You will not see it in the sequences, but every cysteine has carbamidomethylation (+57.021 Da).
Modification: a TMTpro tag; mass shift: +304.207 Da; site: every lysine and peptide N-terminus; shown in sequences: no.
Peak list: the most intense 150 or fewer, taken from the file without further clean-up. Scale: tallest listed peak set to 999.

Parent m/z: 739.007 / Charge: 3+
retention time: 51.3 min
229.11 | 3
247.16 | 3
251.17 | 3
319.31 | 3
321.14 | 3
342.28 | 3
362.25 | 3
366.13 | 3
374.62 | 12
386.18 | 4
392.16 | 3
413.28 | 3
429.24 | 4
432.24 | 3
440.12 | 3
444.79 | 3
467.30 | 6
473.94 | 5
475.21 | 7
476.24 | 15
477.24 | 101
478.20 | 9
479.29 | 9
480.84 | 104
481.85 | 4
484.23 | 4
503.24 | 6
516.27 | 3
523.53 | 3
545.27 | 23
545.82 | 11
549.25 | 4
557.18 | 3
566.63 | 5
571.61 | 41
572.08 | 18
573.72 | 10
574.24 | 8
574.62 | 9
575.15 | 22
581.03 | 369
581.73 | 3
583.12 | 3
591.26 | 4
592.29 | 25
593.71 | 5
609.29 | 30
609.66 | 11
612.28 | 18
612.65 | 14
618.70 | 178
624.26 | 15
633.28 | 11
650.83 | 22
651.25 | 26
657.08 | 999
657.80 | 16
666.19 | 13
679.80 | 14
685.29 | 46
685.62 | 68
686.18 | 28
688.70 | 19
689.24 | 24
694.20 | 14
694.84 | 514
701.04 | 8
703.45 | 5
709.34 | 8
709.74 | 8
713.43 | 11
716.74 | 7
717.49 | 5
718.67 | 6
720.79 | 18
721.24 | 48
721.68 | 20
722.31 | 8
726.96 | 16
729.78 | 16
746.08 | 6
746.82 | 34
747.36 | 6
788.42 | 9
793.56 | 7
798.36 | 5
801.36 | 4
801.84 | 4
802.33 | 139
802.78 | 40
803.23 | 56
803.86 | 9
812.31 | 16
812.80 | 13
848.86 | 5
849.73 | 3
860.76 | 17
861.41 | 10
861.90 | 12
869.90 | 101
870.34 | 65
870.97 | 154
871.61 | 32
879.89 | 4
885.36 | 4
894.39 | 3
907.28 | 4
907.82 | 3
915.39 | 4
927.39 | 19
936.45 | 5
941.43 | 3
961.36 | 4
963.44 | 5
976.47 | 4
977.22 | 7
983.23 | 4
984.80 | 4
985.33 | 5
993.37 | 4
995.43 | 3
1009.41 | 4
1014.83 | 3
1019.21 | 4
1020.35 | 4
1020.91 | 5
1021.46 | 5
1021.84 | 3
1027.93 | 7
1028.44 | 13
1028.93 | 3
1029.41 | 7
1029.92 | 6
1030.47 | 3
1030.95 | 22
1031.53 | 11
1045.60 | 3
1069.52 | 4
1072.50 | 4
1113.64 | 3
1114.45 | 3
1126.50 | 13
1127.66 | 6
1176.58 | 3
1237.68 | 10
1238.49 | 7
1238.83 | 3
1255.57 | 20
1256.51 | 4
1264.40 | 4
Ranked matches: {"GDDRPDEGPSSGEHIDLD": "confident"}
Mods: only the fixed ones; Formula: C84[13C]7H140N24[15N]2O38; Monoisotopic mass: 2213.9997 Da; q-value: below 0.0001; Protein match: DUF5304 domain-containing protein (KY5_2112c, A0A291Q5Q9); Position in protein: 142-159; Protein's organism: Streptomyces formicae
Fragment ions: 477.24 -> b2, 478.20 -> b2 M+1, 480.84 -> b6++, 545.27 -> b7++, 581.03 -> b14+++, 592.29 -> b3, 618.70 -> y17+++ or b15+++, 657.08 -> b16+++ or b10-H2O++, 685.62 -> y13++, 694.84 -> b17+++, 802.33 -> b13++, 869.90 -> y16++, 870.97 -> b14++, 1255.57 -> y12, 1256.51 -> y12 M+1

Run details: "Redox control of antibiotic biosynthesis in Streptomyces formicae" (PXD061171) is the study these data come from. The sample was sourced from Streptomyces formicae. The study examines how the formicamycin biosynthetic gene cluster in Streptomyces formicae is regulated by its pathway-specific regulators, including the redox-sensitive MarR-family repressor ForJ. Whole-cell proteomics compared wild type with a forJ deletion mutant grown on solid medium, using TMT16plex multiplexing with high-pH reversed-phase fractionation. Recorded for this sample: material: whole-cell biomass; medium: SFM agar; time: 5 days growth. Cleavage enzyme: trypsin. Acquired on Orbitrap Eclipse with CID. Fragment masses are of low resolution, good to about 0.5 m/z.